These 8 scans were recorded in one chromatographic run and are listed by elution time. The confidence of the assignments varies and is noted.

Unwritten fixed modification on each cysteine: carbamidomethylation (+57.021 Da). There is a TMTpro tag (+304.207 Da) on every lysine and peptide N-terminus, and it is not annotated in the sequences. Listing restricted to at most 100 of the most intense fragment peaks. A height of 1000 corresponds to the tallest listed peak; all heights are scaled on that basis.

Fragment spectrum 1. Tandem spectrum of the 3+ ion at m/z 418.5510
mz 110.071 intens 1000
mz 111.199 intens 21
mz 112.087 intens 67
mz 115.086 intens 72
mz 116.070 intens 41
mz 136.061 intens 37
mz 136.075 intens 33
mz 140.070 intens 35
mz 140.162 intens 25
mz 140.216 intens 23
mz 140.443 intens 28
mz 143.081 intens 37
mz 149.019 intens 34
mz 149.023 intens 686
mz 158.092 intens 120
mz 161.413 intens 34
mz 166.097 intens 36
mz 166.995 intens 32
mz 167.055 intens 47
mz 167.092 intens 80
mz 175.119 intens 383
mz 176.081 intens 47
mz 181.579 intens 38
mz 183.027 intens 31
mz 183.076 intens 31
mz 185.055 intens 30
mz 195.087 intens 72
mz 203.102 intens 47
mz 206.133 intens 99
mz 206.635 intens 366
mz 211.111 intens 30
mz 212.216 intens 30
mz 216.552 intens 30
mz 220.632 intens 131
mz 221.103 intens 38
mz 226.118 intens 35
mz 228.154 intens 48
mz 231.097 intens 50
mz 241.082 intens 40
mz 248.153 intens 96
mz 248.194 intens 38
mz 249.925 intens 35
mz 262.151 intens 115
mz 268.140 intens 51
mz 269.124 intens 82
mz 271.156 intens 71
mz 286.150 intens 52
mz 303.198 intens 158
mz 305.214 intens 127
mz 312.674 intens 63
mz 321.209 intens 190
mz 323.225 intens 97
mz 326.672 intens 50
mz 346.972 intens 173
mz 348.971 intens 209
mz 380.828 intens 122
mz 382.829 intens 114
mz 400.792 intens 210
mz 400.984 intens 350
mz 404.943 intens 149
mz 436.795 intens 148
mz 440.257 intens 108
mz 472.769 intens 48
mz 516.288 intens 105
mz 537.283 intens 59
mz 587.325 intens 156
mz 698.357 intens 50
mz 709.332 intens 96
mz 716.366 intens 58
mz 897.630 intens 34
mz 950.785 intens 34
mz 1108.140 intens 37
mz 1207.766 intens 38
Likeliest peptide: none found

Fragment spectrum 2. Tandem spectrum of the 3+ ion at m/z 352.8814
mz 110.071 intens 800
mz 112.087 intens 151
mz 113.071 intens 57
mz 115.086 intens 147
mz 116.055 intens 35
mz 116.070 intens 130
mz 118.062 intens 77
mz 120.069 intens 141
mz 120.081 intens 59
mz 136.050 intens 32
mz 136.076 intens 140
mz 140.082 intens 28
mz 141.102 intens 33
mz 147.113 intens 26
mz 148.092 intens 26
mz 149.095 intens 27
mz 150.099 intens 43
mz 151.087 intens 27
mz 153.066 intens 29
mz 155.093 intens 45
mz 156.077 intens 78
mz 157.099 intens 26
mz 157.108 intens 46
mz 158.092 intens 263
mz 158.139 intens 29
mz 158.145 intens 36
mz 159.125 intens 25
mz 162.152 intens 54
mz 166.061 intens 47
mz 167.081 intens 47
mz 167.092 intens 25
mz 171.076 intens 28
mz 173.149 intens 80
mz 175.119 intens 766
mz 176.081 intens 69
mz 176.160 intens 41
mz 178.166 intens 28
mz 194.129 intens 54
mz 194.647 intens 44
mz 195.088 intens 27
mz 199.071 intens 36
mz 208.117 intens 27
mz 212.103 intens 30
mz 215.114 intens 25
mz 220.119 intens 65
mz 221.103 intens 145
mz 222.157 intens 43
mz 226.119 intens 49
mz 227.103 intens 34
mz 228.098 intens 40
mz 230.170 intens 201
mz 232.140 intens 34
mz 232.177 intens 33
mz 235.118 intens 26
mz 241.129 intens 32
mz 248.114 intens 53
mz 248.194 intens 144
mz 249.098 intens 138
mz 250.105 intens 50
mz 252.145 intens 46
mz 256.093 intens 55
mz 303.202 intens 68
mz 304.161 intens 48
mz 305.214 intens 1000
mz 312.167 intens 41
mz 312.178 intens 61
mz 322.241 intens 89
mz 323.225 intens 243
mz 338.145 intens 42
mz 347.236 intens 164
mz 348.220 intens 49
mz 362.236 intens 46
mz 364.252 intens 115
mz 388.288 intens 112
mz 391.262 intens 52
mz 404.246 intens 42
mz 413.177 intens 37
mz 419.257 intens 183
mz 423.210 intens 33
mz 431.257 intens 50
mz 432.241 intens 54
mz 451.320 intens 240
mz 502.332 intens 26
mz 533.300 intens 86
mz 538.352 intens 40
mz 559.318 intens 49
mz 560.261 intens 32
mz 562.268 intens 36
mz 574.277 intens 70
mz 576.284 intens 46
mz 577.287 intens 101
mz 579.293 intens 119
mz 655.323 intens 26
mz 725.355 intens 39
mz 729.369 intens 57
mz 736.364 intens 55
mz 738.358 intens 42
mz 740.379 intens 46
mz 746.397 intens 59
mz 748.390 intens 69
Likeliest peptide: none found

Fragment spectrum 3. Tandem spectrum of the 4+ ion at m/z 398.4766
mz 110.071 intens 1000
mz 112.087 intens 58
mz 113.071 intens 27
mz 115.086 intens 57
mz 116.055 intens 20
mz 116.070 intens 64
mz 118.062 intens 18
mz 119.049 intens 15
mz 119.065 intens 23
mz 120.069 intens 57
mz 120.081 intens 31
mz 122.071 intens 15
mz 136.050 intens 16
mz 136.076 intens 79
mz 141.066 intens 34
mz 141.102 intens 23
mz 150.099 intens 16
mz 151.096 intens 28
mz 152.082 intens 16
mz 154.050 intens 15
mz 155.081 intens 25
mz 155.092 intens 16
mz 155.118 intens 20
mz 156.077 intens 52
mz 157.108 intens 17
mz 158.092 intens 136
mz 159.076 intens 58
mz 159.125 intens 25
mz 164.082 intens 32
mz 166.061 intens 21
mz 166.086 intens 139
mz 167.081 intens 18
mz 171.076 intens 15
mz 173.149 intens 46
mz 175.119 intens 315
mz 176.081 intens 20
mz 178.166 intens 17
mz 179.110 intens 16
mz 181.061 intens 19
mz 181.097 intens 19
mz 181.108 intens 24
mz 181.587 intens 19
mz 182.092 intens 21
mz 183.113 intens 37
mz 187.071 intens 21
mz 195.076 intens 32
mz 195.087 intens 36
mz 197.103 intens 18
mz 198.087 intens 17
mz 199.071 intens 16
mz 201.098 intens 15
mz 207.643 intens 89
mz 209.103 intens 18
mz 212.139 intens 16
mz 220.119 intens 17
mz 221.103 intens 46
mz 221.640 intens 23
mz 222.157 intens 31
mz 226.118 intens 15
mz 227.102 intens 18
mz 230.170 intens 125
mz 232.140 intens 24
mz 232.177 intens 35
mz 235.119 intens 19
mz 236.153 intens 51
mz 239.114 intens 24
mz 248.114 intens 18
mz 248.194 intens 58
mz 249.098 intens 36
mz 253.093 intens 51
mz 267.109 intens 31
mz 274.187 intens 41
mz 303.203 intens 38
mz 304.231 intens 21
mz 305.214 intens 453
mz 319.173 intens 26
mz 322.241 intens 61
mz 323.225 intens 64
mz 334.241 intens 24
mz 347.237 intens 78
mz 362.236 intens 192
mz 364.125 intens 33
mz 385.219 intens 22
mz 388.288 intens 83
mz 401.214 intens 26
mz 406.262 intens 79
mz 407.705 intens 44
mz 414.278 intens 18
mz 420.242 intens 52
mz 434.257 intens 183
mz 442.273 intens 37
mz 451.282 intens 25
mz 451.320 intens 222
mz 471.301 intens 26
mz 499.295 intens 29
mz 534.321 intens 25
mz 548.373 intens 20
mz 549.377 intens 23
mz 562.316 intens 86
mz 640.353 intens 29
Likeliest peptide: unidentified

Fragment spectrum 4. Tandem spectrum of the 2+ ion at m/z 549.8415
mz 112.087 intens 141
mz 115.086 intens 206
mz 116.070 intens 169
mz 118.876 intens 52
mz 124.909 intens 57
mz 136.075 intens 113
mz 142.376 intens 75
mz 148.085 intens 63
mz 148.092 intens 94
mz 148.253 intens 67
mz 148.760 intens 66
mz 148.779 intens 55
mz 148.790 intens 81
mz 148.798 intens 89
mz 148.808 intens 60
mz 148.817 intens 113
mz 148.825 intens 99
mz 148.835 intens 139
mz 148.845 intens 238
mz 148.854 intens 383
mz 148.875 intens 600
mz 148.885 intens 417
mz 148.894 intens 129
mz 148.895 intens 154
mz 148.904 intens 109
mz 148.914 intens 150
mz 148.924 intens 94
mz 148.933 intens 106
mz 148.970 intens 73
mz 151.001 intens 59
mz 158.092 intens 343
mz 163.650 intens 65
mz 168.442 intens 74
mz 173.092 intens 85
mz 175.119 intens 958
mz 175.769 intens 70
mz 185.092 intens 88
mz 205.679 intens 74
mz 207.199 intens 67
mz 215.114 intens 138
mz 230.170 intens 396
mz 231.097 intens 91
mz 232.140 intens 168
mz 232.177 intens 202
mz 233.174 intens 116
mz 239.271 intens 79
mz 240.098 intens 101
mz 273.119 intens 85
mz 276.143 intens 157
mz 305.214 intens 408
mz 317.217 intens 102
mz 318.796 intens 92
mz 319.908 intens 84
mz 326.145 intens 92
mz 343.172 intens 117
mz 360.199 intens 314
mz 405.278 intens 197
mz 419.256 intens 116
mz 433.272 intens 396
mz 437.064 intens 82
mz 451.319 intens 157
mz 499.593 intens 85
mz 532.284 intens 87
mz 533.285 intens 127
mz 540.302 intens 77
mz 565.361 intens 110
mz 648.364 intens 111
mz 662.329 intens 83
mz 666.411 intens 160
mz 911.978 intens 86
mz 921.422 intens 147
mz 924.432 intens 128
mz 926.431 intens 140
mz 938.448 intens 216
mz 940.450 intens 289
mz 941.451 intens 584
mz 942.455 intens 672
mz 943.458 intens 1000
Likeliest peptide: no peptide assigned

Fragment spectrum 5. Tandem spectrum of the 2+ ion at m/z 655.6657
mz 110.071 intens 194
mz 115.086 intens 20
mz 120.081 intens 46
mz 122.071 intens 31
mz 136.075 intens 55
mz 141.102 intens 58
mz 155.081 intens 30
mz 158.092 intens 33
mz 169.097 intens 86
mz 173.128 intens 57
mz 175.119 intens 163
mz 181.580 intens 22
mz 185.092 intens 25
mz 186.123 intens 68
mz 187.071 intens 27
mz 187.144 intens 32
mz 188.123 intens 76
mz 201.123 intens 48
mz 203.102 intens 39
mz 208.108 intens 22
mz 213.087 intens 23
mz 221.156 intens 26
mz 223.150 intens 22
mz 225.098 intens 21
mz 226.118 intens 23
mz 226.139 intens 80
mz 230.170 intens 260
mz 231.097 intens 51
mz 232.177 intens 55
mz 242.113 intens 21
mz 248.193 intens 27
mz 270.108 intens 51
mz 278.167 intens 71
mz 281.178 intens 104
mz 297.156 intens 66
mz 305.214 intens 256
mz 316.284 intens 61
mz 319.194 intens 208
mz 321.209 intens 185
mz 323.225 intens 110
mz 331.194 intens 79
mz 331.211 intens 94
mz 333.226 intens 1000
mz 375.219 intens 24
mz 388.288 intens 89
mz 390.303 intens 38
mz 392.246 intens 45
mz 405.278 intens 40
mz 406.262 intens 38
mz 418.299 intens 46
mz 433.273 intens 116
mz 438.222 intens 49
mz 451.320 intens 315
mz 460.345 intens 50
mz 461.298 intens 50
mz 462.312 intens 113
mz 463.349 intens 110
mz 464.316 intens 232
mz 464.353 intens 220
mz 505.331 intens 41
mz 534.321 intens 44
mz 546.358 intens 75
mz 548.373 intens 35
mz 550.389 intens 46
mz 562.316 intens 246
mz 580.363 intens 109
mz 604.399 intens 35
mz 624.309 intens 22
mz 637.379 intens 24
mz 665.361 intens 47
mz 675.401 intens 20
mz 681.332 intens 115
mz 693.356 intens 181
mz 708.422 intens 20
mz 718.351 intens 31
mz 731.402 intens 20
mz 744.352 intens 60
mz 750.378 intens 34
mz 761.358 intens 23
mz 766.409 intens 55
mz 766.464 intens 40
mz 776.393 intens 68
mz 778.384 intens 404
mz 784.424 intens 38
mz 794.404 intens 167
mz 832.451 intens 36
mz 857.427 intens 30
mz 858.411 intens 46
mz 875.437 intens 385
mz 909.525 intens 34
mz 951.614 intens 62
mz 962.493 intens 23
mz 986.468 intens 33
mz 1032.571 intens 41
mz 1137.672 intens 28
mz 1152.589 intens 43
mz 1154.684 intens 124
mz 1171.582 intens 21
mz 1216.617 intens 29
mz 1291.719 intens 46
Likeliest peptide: no reliable match
Some peaks fit a peptide that may have been co-isolated: QEMTPAQPPGSSFQR/3 at m/z 655.67, with y1 175.119, b2 562.316, y5 624.309, y6 681.332, b3 693.356, y7 778.384, b4 794.404, y8 875.437, b6 962.493, y11 1171.582

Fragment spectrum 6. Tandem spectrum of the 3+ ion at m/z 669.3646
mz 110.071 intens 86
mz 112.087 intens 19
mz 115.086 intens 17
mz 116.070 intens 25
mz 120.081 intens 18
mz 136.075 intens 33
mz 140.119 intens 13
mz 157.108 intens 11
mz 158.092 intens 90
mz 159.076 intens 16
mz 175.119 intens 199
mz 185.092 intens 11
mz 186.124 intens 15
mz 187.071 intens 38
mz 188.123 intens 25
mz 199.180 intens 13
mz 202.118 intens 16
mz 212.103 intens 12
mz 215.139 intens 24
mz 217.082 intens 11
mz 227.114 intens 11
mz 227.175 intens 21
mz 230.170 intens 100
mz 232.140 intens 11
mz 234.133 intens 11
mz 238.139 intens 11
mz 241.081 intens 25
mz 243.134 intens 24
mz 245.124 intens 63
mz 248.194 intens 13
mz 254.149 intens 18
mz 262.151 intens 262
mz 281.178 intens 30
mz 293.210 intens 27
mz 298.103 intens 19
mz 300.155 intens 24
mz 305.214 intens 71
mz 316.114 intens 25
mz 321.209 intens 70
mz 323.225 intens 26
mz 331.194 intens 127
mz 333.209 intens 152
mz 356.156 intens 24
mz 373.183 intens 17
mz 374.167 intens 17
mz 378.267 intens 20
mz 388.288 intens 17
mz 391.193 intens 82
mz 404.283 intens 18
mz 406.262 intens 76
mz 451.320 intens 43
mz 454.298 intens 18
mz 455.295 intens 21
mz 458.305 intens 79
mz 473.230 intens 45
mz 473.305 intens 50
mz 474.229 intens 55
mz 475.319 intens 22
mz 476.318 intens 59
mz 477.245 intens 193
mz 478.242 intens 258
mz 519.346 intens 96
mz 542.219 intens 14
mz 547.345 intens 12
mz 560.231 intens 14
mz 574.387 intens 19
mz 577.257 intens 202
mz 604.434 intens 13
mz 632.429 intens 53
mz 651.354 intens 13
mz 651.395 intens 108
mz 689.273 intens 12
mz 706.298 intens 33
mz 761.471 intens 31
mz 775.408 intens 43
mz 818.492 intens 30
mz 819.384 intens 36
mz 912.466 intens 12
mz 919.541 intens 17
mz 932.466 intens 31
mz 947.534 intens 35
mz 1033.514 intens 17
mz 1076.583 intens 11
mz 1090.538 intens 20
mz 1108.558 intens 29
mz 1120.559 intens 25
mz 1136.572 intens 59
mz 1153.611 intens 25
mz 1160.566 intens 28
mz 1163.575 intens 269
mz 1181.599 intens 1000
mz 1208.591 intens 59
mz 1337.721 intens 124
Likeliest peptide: unassigned
Some peaks fit a peptide that may have been co-isolated: TLLEGEESR/2 at m/z 669.36, with y1 175.119, y2 262.151, y3 391.193, b2 519.346, y5 577.257, b3 632.429, y6 706.298, b4 761.471, b5 818.492, y7 819.384, y8 932.466, b6 947.534, b7 1076.583

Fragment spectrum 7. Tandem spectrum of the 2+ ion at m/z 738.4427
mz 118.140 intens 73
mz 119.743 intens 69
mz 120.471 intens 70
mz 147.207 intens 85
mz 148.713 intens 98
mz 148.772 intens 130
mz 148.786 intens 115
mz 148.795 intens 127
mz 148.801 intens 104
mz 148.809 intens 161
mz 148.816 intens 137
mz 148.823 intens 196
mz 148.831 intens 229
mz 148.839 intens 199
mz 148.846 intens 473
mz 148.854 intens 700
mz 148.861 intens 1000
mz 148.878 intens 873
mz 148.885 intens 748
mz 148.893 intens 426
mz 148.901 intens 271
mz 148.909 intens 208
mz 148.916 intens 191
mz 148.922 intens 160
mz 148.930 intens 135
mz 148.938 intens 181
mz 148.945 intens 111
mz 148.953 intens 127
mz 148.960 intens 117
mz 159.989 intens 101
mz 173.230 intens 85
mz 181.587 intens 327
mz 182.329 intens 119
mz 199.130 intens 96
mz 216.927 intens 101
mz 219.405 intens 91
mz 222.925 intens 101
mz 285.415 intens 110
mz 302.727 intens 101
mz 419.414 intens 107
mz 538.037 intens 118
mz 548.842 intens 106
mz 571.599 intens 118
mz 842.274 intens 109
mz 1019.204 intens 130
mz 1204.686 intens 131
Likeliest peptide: no confident match

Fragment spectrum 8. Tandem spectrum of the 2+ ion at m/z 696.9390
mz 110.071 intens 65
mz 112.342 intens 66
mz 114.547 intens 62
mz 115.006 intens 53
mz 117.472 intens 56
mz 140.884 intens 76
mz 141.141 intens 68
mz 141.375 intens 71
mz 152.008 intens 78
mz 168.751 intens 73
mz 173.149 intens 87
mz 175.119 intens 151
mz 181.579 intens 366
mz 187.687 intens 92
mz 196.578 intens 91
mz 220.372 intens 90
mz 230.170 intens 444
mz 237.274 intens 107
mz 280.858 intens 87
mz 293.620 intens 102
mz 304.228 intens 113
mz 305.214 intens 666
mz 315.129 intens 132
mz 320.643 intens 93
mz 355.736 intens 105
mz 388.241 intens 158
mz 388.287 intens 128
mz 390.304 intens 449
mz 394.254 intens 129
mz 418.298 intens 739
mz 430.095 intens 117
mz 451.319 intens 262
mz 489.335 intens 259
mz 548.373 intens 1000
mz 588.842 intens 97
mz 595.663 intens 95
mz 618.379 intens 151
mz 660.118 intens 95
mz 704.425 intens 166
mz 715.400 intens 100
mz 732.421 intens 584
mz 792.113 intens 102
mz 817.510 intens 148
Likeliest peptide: IAENLPK [likely, 75%] / none of these [long shot, 25%]
Annotation:
m/z 451.319: y1
m/z 548.373: y2
m/z 418.298: b1
m/z 489.335: b2
m/z 618.379: b3
m/z 732.421: b4
m/z 715.400: b4-NH3
m/z 390.304: a1
m/z 704.425: a4
m/z 315.129: internal AEN
m/z 305.214: cleaved tag

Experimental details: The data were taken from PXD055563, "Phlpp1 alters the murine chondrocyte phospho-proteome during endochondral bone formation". Taxonomy: Mus musculus. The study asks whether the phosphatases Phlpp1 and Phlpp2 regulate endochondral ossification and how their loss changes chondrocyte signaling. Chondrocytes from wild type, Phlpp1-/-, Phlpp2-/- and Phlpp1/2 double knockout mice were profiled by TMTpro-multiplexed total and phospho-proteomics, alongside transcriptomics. The sample: material: chondrocytes; extract: total protein (unenriched); fraction: 08. The peptides come from proteins digested with trypsin. The data come from Orbitrap Fusion Lumos.